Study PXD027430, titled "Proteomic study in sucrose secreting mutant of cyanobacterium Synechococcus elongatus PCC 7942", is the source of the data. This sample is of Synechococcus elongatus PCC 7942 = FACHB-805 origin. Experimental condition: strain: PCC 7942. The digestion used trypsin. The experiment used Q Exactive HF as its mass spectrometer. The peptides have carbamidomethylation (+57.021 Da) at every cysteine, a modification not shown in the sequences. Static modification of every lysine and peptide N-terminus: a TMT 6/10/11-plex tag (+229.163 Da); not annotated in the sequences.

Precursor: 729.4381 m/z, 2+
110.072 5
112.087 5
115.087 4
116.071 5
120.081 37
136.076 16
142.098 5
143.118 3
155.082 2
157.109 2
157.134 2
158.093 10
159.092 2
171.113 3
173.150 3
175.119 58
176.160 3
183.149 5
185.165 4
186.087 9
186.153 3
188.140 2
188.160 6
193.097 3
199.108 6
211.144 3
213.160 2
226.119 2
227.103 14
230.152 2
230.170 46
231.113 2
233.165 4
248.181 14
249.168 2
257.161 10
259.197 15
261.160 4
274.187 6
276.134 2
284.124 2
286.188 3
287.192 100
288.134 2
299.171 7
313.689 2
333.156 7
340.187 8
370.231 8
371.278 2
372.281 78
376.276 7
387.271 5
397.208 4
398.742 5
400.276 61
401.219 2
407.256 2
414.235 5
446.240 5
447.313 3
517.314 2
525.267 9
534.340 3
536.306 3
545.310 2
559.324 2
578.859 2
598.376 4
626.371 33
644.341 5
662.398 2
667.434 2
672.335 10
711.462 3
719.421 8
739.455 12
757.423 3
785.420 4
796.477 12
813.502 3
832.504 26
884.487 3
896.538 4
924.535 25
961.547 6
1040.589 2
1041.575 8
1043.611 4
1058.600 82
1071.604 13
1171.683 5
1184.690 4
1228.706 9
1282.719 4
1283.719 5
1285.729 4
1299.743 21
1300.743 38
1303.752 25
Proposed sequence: GIPELGQFIVR (99%)
Modifications: only the fixed ones
Calculated monoisotopic mass: 1456.8605 Da
Mass error: +0.8 ppm
Explained intensity: 75%
Bonds covered: 10 of 10
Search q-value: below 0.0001
Protein: Branched-chain amino-acid ABC transport system periplasmic binding protein (SEA0029, Q935X0)
Protein positions: 142-152
What each peak is:
175.119 → y1
274.187 → y2
387.271 → y3
534.340 → y4
662.398 → y5
719.421 → y6
832.504 → y7
961.547 → y8
1058.600 → y9
1171.683 → y10
287.192 → b1
400.276 → b2
626.371 → b4
739.455 → b5
796.477 → b6
924.535 → b7
1071.604 → b8
1184.690 → b9
157.109 → y1-H2O
158.093 → y1-NH3
257.161 → y2-NH3
517.314 → y4-NH3
1040.589 → y9-H2O
1041.575 → y9-NH3
259.197 → a1
372.281 → a2
598.376 → a4
711.462 → a5
896.538 → a7
1043.611 → a8
143.118 → int. LG-CO
171.113 → int. LG
183.149 → int. IP-CO
185.165 → int. IV-CO
186.087 → int. GQ
199.108 → int. PE-CO
211.144 → int. IP
213.160 → int. IV
227.103 → int. PE
233.165 → int. FI-CO
261.160 → int. FI
276.134 → int. QF
299.171 → int. LGQ
333.156 → int. GQF
340.187 → int. IPE
397.208 → int. PELG
446.240 → int. LGQF
525.267 → int. PELGQ
672.335 → int. PELGQF
112.087 → Imm-R-NH3
120.081 → Imm-F
230.170 → whole tag